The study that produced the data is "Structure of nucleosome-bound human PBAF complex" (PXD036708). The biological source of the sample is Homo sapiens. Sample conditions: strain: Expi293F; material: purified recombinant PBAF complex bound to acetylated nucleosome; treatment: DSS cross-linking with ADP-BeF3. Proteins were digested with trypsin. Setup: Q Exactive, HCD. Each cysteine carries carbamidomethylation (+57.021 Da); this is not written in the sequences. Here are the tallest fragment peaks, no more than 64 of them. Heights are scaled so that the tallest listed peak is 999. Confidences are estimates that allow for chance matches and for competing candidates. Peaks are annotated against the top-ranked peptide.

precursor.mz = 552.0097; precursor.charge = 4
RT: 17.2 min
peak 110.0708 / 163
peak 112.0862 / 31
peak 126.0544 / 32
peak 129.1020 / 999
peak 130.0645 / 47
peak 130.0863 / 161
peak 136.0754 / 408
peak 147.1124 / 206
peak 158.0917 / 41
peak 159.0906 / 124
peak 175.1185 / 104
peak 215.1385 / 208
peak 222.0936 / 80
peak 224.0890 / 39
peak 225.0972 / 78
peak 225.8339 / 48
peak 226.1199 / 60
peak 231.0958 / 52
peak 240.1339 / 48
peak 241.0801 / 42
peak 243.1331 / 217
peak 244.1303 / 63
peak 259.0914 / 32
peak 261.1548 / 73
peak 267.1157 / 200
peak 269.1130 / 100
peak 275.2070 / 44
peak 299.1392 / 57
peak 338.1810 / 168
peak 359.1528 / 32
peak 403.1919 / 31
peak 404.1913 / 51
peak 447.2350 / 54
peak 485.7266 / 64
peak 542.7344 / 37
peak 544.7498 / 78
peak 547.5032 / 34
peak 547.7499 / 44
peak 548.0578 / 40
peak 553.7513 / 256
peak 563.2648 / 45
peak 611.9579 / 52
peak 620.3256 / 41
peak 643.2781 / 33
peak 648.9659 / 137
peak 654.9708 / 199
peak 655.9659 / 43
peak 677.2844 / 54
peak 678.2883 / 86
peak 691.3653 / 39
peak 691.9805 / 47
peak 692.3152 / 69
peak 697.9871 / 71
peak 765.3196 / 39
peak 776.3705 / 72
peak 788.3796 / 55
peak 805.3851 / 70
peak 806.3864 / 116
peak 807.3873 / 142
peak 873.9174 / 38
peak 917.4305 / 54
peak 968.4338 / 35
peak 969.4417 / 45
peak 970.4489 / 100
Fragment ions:
112.0862 → immonium R-NH3
129.1020 → y1-H2O
130.0863 → y1-NH3
147.1124 → y1
215.1385 → a2
243.1331 → b2
275.2070 → y2
542.7344 → b10-NH3^2
547.5032 → prec-H2O^4
547.7499 → prec-NH3^4
611.9579 → y17^3
620.3256 → y5
654.9708 → y18^3
691.3653 → y6
697.9871 → y19^3
788.3796 → y14^2
873.9174 → y16^2
917.4305 → y17^2
Possible identities:
#1 IEESGNDEARVEGQATDEKK (prob. 0.90)
Modifications: none | Formula: C88H145N27O39 | Calculated mass: 2204.0193 Da | Share of listed intensity explained: 40% | Bond coverage: 9 of 19 | Source protein: SWI/SNF complex subunit SMARCC2 (SMARCC2, Q8TAQ2) | Protein positions: 751-770 | Neutral mass: 2204.010 Da | Order not shown by the fragments: G5-N6, D7-Q14, T16-E18